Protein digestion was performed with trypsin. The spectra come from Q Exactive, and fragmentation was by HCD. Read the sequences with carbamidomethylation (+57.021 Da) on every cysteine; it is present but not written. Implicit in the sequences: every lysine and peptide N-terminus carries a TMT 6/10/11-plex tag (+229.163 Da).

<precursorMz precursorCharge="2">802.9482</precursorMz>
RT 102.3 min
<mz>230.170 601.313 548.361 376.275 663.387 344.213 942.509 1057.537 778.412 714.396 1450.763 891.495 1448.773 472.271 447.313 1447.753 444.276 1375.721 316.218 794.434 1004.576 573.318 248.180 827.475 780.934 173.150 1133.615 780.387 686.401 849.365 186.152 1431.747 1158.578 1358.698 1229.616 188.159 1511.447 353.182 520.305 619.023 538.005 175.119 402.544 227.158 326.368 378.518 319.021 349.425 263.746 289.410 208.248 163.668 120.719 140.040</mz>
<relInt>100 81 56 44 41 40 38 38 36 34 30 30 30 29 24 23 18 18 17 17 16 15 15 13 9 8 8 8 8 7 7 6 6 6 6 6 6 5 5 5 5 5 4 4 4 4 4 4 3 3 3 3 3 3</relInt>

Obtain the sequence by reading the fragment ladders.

Precursor m/z 802.9482, charge 2+, neutral mass 1603.882 Da.

We read the y series from the C-terminus, starting from water plus a proton (19.018):
y1 376.275: +357.257 = K(+229.16)
y2 447.313: +71.038 = A
y3 548.361: +101.048 = T
y4 663.387: +115.026 = D
y5 778.412: +115.025 = D
y6 891.495: +113.083 = L/I
y7 1004.576: +113.081 = L/I
y8 1133.615: +129.039 = E
Whole peptide (MH+) minus the last y ion: 471.27 = a gap (could be E + L/I, or N + Q, after taking off the terminal +229.16, in either order)

b ladder, read from the N-terminal end, beginning with a proton (1.007):
b1 344.213: +343.206 = N with the terminal +229.16
b2 472.271: +128.058 = Q
b3 601.313: +129.042 = E
b4 714.396: +113.083 = L/I
b5 827.475: +113.079 = L/I
b6 942.509: +115.034 = D
b7 1057.537: +115.028 = D
b8 1158.578: +101.041 = T
b9 1229.616: +71.038 = A
From: last b ion; to: whole peptide (MH+ - H2O); difference: 357.26 = K(+229.16)

Matched to NQEILDDTAK, 1603.882 Da calc. Caveat: nothing in these steps tells L from I.

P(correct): 0.99
What each peak is:
230.17  intact tag
316.22  a1+
344.21  b1+
376.28  y1+
444.28  a2+
447.31  y2+
472.27  b2+
548.36  y3+
573.32  a3+
601.31  b3+
663.39  y4+
686.40  a4+
714.40  b4+
778.41  y5+
794.43  parent-NH3++
827.48  b5+
891.50  y6+
942.51  b6+
1004.58  y7+
1057.54  b7+
1133.62  y8+
1158.58  b8+
1229.62  b9+